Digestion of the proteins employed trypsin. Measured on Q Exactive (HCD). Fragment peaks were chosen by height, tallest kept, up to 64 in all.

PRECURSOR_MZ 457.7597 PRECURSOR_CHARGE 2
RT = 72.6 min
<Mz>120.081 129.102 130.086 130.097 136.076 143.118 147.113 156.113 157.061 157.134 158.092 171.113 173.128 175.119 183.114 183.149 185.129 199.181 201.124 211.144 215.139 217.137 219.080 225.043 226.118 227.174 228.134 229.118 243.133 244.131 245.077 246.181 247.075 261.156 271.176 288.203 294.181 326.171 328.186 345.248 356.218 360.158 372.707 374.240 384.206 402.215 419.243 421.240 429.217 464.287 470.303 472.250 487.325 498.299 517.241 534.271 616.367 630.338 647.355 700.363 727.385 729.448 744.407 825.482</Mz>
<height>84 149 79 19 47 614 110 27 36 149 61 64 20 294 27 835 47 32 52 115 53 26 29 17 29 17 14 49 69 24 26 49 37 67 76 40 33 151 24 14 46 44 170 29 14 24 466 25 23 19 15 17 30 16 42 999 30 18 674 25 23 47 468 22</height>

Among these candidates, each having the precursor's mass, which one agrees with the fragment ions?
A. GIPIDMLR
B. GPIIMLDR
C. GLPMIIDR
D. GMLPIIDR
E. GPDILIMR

Choose A, GIPIDMLR.

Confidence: secure, 99%
Peak identities:
mz,ion
143.118,a2
158.092,y1-17
171.113,b2
175.119,y1
183.149,internal-IP-28
201.124,internal-ID-28
211.144,internal-IP
219.080,internal-DM-28
229.118,internal-ID
247.075,internal-DM
271.176,y2-17
288.203,y2
326.171,internal-PID
360.158,internal-IDM
372.707,y6^2
402.215,y3-17
419.243,y3
517.241,y4-17
534.271,y4
647.355,y5
727.385,y6-17
744.407,y6